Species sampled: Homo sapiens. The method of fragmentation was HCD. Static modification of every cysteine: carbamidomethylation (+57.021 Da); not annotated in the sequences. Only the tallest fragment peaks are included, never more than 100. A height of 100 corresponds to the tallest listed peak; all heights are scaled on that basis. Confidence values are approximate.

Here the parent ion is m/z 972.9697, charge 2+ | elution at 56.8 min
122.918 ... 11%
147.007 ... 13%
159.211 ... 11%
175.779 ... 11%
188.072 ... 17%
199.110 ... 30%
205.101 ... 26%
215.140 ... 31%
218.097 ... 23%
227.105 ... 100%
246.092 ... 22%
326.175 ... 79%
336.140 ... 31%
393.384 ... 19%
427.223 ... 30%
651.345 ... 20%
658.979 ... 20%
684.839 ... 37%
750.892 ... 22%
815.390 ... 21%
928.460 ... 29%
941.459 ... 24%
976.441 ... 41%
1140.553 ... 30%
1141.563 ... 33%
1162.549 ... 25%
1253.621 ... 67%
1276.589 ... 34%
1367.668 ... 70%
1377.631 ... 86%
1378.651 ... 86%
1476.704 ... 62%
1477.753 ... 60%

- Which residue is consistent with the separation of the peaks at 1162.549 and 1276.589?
  Between the peaks lies a gap of 114.040, matching asparagine (N), for which the residue mass is 114.043.

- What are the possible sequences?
  ELPEVTNSVFHEINMW (secure)

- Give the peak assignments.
  - y1, 205.101
- a2, 215.140
- internal-PEV, 326.175
- y2, 336.140
- internal-PEVT, 427.223
- b6-18, 651.345
- y7, 976.441
- y9, 1162.549
- b11, 1253.621
- y10, 1276.589
- y11, 1377.631
- y12, 1476.704
- b13-18, 1477.753

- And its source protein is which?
  Monoglyceride lipase (MGLL, Q99685), residues 274 to 289.

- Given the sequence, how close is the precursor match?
  The error is +8.3 ppm, given a calculated m/z of 972.9617.

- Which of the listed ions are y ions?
  y1, y2, y7, y9, y10, y11 and y12.